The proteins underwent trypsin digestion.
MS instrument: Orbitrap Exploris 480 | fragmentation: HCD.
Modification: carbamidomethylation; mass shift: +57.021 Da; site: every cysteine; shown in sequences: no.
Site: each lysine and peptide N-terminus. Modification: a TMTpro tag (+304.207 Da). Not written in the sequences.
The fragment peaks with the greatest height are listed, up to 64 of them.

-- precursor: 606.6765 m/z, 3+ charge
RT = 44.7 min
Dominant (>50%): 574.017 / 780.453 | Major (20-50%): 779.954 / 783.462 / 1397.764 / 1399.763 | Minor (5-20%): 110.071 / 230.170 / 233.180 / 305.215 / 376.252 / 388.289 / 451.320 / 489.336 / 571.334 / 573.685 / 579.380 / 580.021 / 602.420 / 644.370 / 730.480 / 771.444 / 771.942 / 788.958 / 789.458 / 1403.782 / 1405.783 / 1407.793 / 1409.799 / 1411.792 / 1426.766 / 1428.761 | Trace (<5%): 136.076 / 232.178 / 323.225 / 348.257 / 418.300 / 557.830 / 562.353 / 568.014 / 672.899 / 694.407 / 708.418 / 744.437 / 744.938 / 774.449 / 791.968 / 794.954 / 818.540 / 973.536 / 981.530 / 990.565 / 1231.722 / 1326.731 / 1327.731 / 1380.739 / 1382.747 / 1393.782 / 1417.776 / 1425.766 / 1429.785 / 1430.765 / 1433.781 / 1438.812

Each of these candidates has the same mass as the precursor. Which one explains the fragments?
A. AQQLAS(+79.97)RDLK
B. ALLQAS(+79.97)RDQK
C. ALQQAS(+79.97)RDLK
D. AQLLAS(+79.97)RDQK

Answer: B

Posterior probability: 0.99
Ion assignments:
451.320  y1+
579.380  y2+
694.407  y3+
376.252  b1+
489.336  b2+
602.420  b3+
730.480  b4+
562.353  y2-NH3+
990.565  y6-H3PO4+
672.899  y9-H3PO4++
571.334  b8-H3PO4++
348.257  a1+
574.017  precursor-H3PO4+++
305.215  tag ion